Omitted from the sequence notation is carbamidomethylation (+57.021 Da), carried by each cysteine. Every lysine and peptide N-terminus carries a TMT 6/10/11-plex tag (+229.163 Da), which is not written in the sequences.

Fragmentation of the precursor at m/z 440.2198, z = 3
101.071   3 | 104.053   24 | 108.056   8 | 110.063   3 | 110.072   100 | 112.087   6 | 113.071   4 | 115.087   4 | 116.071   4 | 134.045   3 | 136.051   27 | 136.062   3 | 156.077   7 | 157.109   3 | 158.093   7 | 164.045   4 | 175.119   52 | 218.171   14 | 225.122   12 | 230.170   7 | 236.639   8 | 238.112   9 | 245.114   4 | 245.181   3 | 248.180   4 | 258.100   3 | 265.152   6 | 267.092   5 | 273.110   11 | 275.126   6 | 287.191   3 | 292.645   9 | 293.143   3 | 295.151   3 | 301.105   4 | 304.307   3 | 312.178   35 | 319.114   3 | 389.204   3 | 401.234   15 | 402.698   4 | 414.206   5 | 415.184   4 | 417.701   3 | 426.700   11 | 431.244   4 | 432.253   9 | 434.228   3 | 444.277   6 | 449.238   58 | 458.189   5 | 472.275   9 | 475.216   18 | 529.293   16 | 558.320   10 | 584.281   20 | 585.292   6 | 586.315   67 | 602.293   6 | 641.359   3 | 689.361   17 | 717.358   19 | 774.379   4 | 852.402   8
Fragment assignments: y(1) at 175.119 | y(2) at 312.178 | y(3) at 449.238 | y(3)(2+) at 225.122 | y(4) at 602.293 | b(1) at 287.191 | b(2) at 401.234 | b(3) at 472.275 | b(4) at 529.293 | b(5) at 586.315 | b(6) at 717.358 | y(1)-H2O at 157.109 | y(1)-NH3 at 158.093 | y(2)-NH3 at 295.151 | y(4)-H2O at 584.281 | b(7)-H2O at 852.402 | b(7)-H2O(2+) at 426.700 | a(3) at 444.277 | a(5) at 558.320 | a(6) at 689.361 | internal-HH at 275.126 | imm(M) at 104.053 | imm(H) at 110.072 | imm(R-NH3) at 112.087 | whole tag at 230.170
Best candidate: GNAGGMH(+15.99)HHR
Confidence: 70%
Close rivals: GNAGGM(+15.99)HHHR - 25%

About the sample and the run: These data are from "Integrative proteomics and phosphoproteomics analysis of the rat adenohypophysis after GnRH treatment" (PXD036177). Species: Rattus norvegicus. The sample: material: adenohypophysis; multiplexed conditions: negative control and GnRH (gonadorelin) treated. The protein sample was treated with trypsin for digestion. Data were collected with HCD fragmentation on Q Exactive HF.